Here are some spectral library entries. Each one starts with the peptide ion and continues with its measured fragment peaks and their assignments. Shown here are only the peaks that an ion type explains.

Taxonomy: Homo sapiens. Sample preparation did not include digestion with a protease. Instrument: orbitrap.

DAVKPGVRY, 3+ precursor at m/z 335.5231
70.066, 0.120 (immonium P)
84.081, 0.154 (immonium K-NH3)
88.040, 0.163 (a1)
136.076, 0.023 (immonium Y)
159.077, 0.361 (a2)
187.071, 0.067 (b2)
228.171, 0.066 (internal VK)
254.150, 0.015 (internal PGV)
321.155, 0.014 (y2-NH3)
338.182, 0.068 (y2)
437.250, 0.029 (y3)
494.273, 0.127 (y4)
574.299, 0.030 (y5-NH3)
591.326, 1.000 (y5)
1004.551, 0.065 (precursor)
Chance of being right: 99%

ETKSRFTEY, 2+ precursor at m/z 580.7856
84.043, 0.479 (immonium E-H2O)
84.082, 0.925 (immonium K-NH3)
102.055, 0.392 (a1)
120.081, 0.261 (immonium F)
136.076, 0.509 (immonium Y)
182.081, 0.724 (y1)
203.103, 0.192 (a2)
213.087, 0.142 (b2-H2O)
231.097, 0.189 (b2)
293.114, 0.516 (y2-H2O)
584.317, 0.098 (b5-H2O)
731.382, 0.138 (b6-H2O)
749.392, 0.153 (b6)
802.373, 1.000 (y6)
832.425, 0.195 (b7-H2O)
930.471, 0.666 (y7)
961.483, 0.445 (b8-H2O)
979.484, 0.273 (b8)
1031.513, 0.103 (y8)
Chance of being right: 99%

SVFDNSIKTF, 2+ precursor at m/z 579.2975
84.081, 0.140 (immonium K-NH3)
86.097, 0.729 (immonium L/I)
87.056, 0.049 (immonium N)
120.081, 1.000 (immonium F)
159.113, 0.953 (a2)
166.087, 0.171 (y1)
187.108, 0.341 (b2)
201.124, 0.130 (internal SI)
219.150, 0.340 (internal VF-CO)
242.187, 0.055 (internal IK)
247.145, 0.159 (internal VF)
263.103, 0.115 (internal FD)
267.135, 0.058 (y2)
395.231, 0.135 (y3)
971.478, 0.083 (y8)
Chance of being right: 99%

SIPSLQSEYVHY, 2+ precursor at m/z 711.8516
101.071, 0.064 (immonium Q)
110.072, 0.738 (immonium H)
136.076, 0.146 (immonium Y)
157.097, 0.168 (internal PS-CO)
167.082, 0.199 (internal PS-H2O)
173.129, 1.000 (a2)
185.093, 0.448 (internal PS)
201.124, 0.265 (b2)
280.166, 0.192 (b3-H2O)
298.176, 0.130 (b3)
301.131, 0.043 (y2-H2O)
319.141, 0.707 (y2)
418.205, 0.049 (y3)
426.235, 0.213 (internal PSLQ)
581.270, 0.072 (y4)
611.790, 0.079 (y10++)
797.346, 0.398 (y6)
908.380, 0.152 (y7-NH3)
925.402, 0.246 (y7)
1038.484, 0.278 (y8)
1125.520, 0.235 (y9)
1222.580, 0.249 (y10)
Chance of being right: 99%